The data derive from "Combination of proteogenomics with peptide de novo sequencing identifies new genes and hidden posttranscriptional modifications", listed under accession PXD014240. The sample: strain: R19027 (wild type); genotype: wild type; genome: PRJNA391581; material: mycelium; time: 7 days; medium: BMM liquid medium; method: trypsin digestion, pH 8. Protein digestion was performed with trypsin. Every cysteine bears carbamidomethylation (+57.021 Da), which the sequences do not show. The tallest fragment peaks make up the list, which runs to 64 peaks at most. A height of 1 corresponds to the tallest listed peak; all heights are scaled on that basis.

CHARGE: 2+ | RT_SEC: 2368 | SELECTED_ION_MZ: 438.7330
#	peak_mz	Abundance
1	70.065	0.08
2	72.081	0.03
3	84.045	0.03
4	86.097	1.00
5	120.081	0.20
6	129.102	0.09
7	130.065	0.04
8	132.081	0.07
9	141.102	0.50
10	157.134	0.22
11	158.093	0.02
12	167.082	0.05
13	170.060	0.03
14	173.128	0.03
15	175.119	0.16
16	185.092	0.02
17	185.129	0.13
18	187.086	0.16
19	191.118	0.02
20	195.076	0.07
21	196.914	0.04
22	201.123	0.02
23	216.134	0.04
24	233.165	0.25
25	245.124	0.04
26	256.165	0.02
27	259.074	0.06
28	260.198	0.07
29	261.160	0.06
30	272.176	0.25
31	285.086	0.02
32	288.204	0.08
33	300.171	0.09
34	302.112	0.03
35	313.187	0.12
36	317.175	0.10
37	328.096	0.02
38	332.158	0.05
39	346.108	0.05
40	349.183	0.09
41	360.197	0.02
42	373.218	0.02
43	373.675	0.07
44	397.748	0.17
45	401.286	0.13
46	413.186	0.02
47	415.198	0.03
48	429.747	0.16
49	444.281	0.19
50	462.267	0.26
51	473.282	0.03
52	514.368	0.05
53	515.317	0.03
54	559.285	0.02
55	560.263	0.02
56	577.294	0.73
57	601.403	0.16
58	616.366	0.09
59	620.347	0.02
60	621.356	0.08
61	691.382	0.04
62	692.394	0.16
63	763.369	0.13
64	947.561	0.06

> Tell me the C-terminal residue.
R = arginine.

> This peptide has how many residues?
It has 7 residues.

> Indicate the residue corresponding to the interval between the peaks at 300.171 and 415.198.
A residue mass of 115.027, that of aspartate (D), matches the observed gap of 115.027.

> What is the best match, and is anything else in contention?
LWDLSSR
Probability: 99%

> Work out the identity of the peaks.
- immonium L/I, 86.097
- y(1)-NH3, 158.093
- internal-LS-CO, 173.128
- y(1), 175.119
- internal-LS, 201.123
- y(2)-NH3, 245.124
- a(2), 272.176
- b(2), 300.171
- internal-WD, 302.112
- y(3)-NH3, 332.158
- y(3), 349.183
- y(6)-NH3++, 373.675
- b(3), 415.198
- y(4), 462.267
- y(5)-H2O, 559.285
- y(5)-NH3, 560.263
- y(5), 577.294
- y(6), 763.369

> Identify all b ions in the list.
b2 and b3.